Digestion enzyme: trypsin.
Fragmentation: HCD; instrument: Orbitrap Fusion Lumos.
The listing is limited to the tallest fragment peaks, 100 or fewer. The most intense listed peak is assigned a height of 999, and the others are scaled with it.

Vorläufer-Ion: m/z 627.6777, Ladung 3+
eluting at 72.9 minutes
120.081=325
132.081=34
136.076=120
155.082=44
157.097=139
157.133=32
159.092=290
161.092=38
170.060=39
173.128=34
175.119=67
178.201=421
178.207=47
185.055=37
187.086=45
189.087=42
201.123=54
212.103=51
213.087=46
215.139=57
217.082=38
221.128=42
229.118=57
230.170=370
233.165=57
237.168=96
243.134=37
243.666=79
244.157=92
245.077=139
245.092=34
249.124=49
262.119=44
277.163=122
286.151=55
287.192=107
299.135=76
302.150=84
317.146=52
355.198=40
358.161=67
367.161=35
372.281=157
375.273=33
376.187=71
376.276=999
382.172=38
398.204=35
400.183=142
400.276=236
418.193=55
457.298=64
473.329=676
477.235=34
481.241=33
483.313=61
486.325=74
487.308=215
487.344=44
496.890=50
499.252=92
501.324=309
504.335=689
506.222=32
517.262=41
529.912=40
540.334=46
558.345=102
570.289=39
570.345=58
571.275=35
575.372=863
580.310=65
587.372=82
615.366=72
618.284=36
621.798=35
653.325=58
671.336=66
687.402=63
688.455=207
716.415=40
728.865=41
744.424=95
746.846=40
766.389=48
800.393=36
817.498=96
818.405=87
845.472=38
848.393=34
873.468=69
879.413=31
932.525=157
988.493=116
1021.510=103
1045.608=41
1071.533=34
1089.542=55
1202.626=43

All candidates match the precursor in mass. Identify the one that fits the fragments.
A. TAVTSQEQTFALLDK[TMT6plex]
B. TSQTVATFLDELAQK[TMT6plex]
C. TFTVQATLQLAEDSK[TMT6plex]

Answer: B

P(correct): 99%
Fragment matches: imm. F (120.081), a2 (161.092), internal TV-CO (173.128), b2 (189.087), internal TV (201.123), internal EL-CO (215.139), internal DE-CO (217.082), internal TF-CO (221.128), internal LD (229.118), tag ion (230.170), internal EL (243.134), y2-NH3 2+ (244.157), internal DE (245.077), internal TF (249.124), b3-H2O (299.135), b3 (317.146), internal LDE (358.161), internal FLD (376.187), y1 (376.276), b4-H2O (400.183), b4 (418.193), internal TFLD (477.235), y2-H2O (486.325), y2-NH3 (487.308), b5-H2O (499.252), y2 (504.335), b5 (517.262), y3-NH3 (558.345), b6-H2O (570.289), b6-NH3 (571.275), y3 (575.372), b7-H2O (671.336), y4 (688.455), y5 (817.498), b8-H2O (818.405), y6 (932.525), y7 (1045.608)